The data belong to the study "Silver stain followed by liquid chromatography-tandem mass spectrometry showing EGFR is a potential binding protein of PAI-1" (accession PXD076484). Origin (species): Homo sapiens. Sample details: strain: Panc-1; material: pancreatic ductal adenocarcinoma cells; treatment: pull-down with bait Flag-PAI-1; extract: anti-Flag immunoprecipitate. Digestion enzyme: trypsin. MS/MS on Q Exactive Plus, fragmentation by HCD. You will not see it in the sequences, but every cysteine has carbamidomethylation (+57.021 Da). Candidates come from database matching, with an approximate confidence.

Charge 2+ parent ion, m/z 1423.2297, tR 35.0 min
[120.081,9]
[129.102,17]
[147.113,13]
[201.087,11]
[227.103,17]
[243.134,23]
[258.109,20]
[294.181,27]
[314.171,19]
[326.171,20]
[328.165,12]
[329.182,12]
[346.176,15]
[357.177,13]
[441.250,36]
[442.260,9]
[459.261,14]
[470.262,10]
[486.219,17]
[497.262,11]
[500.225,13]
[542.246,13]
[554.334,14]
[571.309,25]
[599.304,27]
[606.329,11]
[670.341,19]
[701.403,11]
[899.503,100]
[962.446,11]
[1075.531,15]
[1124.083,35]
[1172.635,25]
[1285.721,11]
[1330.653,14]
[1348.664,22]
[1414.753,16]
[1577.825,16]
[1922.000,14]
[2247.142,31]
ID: LEAEGVPEVSEKYEISSVPTFLFFK - high
Modifications: none; Calculated mass: 2844.4473 Da; Error: -0.9 ppm; Intensity explained: 82%; Protein: Glutaredoxin-3 (GLRX3, O76003); Residues: 68-92; Protein's organism: Homo sapiens; Measured neutral mass: 2844.445 Da; Order taken from the database: L1-E2, E4-V6, P7-V9, S10-K12, S16-V18, P19-T20
Identified fragments:
147.113: y1
294.181: y2
441.250: y3
554.334: y4
701.403: y5
899.503: y7
1172.635: y10
1285.721: y11
1414.753: y12
1577.825: y13
1922.000: y16
2247.142: y19
1124.083: y19++
243.134: b2
314.171: b3
599.304: b6
129.102: y1-H2O
571.309: a6
201.087: EA internal
227.103: PE internal
258.109: AEG internal
326.171: VPE internal
328.165: PTF-H2O internal
346.176: PTF internal
357.177: AEGV internal
459.261: PTFL internal
542.246: PEVSE internal
606.329: PTFLF internal
670.341: PEVSEK internal
120.081: imm. F